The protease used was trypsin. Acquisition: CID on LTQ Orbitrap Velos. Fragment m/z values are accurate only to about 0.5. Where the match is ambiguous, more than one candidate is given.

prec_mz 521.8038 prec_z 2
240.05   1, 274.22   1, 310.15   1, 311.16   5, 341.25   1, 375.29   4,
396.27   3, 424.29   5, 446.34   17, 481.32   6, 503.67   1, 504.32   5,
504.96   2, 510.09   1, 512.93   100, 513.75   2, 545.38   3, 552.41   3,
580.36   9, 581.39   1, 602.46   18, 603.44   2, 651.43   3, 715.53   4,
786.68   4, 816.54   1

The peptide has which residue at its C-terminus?
Residue: arginine (R).

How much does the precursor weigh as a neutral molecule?
Evaluating 2 × (m/z − 1.00728) gives 1041.593 Da.

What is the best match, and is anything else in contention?
QQALGVATVR [99%]

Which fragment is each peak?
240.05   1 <none>, 274.22   1 <y2>, 310.15   1 <none>, 311.16   5 <b3-NH3>, 341.25   1 <none>, 375.29   4 <y3>,
396.27   3 <none>, 424.29   5 <b4-NH3>, 446.34   17 <y4>, 481.32   6 <b5-NH3>, 503.67   1 <none>, 504.32   5 <none>,
504.96   2 <none>, 510.09   1 <none>, 512.93   100 <p-H2O^2>, 513.75   2 <none>, 545.38   3 <y5>, 552.41   3 <none>,
580.36   9 <b6-NH3>, 581.39   1 <b6-NH3+i>, 602.46   18 <y6>, 603.44   2 <y6+i>, 651.43   3 <b7-NH3>, 715.53   4 <y7>,
786.68   4 <y8>, 816.54   1 <none>

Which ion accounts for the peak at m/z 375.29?
What appears at m/z 375.29 is y3, namely the last 3 residues (TVR), charge 1+.